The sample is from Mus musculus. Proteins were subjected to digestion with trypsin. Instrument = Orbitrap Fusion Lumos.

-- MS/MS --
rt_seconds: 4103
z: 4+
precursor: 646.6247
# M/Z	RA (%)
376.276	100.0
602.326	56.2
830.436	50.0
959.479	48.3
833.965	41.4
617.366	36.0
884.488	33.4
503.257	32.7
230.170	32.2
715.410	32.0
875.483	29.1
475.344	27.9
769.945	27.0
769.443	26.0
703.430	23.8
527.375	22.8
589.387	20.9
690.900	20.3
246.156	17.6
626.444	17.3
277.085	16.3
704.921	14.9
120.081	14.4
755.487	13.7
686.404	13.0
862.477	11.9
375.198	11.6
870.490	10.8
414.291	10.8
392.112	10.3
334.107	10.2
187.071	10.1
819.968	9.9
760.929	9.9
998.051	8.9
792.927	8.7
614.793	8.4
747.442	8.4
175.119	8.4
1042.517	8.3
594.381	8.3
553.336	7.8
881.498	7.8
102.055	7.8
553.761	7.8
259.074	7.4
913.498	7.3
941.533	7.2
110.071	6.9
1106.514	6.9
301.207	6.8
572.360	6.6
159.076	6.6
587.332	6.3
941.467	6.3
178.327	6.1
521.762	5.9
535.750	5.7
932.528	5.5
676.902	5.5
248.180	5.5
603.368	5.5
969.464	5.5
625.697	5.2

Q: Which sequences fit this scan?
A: (tmt)-ALIVEPSRELAEQ(deam)TLNNVK(tmt) 0.98

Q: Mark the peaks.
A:
| m/z | ion |
|---|---|
| 102.055 | Imm-E |
| 230.170 | whole tag |
| 301.207 | b1 |
| 376.276 | y1 |
| 414.291 | b2 |
| 475.344 | y2 |
| 527.375 | b3 |
| 572.360 | y3-NH3 |
| 589.387 | y3 |
| 626.444 | b4 |
| 686.404 | y4-NH3 |
| 703.430 | y4 |
| 704.921 | b11²⁺ |
| 755.487 | b5 |
| 760.929 | b12-NH3²⁺ |
| 769.443 | b12²⁺ |
| 769.945 | b12²⁺ iso1 |
| 833.965 | b13²⁺ |
| 875.483 | b14-H2O²⁺ |
| 884.488 | b14²⁺ |
| 998.051 | b16²⁺ |